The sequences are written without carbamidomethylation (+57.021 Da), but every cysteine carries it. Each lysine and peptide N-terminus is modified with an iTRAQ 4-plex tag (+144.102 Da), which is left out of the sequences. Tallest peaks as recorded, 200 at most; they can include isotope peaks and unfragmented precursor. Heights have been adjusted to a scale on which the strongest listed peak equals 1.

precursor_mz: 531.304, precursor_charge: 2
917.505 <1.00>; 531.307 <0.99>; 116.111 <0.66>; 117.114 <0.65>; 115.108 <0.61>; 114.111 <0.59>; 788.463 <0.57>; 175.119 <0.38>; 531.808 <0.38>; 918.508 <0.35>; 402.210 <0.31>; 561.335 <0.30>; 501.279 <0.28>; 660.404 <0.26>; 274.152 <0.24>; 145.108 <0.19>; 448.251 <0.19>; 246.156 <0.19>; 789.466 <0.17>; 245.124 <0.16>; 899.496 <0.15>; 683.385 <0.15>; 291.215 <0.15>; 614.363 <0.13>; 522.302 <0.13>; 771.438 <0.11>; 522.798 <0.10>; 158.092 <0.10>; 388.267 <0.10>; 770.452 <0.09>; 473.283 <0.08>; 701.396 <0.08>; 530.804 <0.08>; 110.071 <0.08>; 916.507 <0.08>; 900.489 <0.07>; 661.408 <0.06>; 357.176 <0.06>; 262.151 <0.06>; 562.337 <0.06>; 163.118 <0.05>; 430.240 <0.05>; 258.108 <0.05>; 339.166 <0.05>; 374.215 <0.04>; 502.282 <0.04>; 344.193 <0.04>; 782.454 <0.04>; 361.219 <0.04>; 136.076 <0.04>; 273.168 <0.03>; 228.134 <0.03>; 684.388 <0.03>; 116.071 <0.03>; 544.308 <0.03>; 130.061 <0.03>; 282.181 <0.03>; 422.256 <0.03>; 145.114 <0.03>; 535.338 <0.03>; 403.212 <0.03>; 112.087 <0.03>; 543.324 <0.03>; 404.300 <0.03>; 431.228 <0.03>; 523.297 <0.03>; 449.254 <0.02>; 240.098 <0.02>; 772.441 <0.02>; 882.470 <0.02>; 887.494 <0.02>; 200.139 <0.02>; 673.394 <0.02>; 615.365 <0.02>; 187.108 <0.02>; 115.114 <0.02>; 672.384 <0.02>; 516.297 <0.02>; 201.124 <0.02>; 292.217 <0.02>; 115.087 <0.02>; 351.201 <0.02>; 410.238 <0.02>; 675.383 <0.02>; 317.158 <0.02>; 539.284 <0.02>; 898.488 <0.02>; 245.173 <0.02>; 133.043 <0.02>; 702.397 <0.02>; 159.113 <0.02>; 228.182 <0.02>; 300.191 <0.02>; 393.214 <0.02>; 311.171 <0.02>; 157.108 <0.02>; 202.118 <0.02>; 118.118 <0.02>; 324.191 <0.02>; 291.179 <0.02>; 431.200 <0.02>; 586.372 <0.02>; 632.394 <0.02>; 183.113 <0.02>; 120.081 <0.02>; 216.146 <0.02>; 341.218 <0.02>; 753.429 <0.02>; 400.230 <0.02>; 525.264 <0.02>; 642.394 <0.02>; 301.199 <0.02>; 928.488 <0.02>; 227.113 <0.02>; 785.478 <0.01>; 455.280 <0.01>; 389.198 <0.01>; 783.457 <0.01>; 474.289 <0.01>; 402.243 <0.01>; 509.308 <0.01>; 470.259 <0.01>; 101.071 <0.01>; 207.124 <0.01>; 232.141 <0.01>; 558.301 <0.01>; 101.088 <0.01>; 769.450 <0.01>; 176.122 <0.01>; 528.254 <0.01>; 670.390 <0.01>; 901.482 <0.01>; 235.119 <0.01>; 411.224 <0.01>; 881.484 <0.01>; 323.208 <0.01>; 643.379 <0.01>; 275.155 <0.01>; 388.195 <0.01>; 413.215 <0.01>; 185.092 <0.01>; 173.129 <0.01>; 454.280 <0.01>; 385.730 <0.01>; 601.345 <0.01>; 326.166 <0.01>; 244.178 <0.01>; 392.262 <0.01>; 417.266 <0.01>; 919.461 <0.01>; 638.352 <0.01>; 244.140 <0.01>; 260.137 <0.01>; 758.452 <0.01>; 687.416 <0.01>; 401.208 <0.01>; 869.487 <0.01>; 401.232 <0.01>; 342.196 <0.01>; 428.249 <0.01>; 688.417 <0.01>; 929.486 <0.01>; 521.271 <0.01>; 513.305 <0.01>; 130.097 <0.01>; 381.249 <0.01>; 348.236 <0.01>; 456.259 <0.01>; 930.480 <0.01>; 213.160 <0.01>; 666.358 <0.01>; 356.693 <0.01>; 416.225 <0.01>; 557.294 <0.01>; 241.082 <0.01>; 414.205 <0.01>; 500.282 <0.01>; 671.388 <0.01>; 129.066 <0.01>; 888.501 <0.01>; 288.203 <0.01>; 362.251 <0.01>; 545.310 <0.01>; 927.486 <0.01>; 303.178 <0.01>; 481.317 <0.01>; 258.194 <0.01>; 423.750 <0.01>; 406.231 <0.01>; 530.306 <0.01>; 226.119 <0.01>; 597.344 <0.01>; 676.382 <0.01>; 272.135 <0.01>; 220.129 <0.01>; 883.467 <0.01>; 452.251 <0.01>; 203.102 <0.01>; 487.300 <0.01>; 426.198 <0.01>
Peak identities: 175.119 -> y1 +R; 262.151 -> y2 +S; 361.219 -> y3 +V; 448.251 -> y4 +S; 561.335 -> y5 +L; 660.404 -> y6 +V; 788.463 -> y7 +Q; 274.152 -> b1 +E; 402.210 -> b2 +Q; 501.279 -> b3 +V; 614.363 -> b4 +L; 701.396 -> b5 +S; 887.494 -> b7 +VS; 157.108 -> y1-H2O; 158.092 -> y1-NH3; 244.140 -> y2-H2O; 245.124 -> y2-NH3; 344.193 -> y3-NH3; 430.240 -> y4-H2O; 431.228 -> y4-NH3; 543.324 -> y5-H2O; 544.308 -> y5-NH3; 642.394 -> y6-H2O; 643.379 -> y6-NH3; 770.452 -> y7-H2O; 771.438 -> y7-NH3; 385.730 -> y7-H2O^2+; 683.385 -> b5-H2O; 782.454 -> b6-H2O; 869.487 -> b7-H2O; 246.156 -> a1; 374.215 -> a2; 473.283 -> a3; 586.372 -> a4; 522.302 -> precursor-H2O^2+; 531.307 -> precursor^2+; 159.113 -> internal-SV-CO; 173.129 -> internal-LS-CO; 183.113 -> internal-LS-H2O; 187.108 -> internal-SV; 200.139 -> internal-QV-CO; 201.124 -> internal-LS; 213.160 -> internal-VL; 228.134 -> internal-QV; 282.181 -> internal-VLS-H2O; 300.191 -> internal-VLS; 341.218 -> internal-QVL; 428.249 -> internal-QVLS; 101.071 -> Imm-Q; 112.087 -> Imm-R-NH3; 145.108 -> whole tag; 114.111 -> reporter ion; 115.108 -> reporter ion; 115.114 -> reporter ion; 116.111 -> reporter ion; 117.114 -> reporter ion; 118.118 -> reporter ion isotope; 176.122 -> y1 isotope; 275.155 -> b1 isotope; 403.212 -> b2 isotope; 449.254 -> y4 isotope; 474.289 -> a3 isotope; 502.282 -> b3 isotope; 531.808 -> precursor^2+ isotope; 545.310 -> y5-NH3 isotope; 562.337 -> y5 isotope; 615.365 -> b4 isotope; 661.408 -> y6 isotope; 684.388 -> b5-H2O isotope; 702.397 -> b5 isotope; 772.441 -> y7-NH3 isotope; 783.457 -> b6-H2O isotope; 789.466 -> y7 isotope; 888.501 -> b7 isotope
Top candidate: EQVLSVSR (confidence 99%)
Modifications: only the fixed ones; Formula: C42[13C]3H80N13[15N]O15; Matched intensity: 70%; Bonds covered: 7 of 7; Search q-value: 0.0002; Source protein: Lysosome-associated membrane glycoprotein 2 (Lamp2, P17047); Taxon: Mus musculus

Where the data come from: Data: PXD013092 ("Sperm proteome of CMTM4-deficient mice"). Organism(s): Mus musculus. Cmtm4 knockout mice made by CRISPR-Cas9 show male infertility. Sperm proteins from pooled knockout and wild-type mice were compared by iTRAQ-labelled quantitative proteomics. The protease used was trypsin. The mass spectrometer used for acquisition was Q Exactive.